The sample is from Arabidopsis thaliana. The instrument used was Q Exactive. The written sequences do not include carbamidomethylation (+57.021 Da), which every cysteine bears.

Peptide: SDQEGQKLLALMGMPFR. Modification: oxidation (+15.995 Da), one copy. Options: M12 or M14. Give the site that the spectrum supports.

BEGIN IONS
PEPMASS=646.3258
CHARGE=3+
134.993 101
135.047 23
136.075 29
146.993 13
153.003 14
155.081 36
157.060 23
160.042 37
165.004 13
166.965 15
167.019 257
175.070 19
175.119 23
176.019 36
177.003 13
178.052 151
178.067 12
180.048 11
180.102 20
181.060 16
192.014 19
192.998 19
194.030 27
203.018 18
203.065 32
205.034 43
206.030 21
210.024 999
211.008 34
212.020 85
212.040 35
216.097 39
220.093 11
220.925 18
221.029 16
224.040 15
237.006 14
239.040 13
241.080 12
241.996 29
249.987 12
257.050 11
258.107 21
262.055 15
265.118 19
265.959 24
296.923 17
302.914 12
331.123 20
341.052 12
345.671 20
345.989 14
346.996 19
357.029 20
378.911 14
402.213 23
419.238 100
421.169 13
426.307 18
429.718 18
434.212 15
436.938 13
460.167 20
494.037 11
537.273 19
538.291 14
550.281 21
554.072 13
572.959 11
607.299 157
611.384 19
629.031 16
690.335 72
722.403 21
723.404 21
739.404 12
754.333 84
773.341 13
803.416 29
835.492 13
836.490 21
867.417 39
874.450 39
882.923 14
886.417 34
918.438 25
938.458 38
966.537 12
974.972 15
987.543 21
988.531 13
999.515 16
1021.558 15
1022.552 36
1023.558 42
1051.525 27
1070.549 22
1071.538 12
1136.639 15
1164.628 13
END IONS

The modification sits at M12, so the peptide is SDQEGQKLLALM(ox)GMPFR. The ions y4 at 550.281 and y5 at 607.299 fit M12 and not M14.

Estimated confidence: 99%
Annotated peaks: 175.070 (a2), 175.119 (y1), 203.065 (b2), 331.123 (b3), 402.213 (y3-NH3), 419.238 (y3), 434.212 (y7^2), 460.167 (b4), 550.281 (y4), 607.299 (y5), 690.335 (y6-CH4SO), 739.404 (y13^2), 754.333 (y6), 773.341 (b7), 803.416 (y7-CH4SO), 867.417 (y7), 874.450 (y8-CH4SO), 886.417 (b8), 938.458 (y8), 987.543 (y9-CH4SO), 988.531 (y9-CH4SO M+1), 999.515 (b9), 1051.525 (y9), 1070.549 (b10), 1071.538 (b10 M+1), 1164.628 (y10)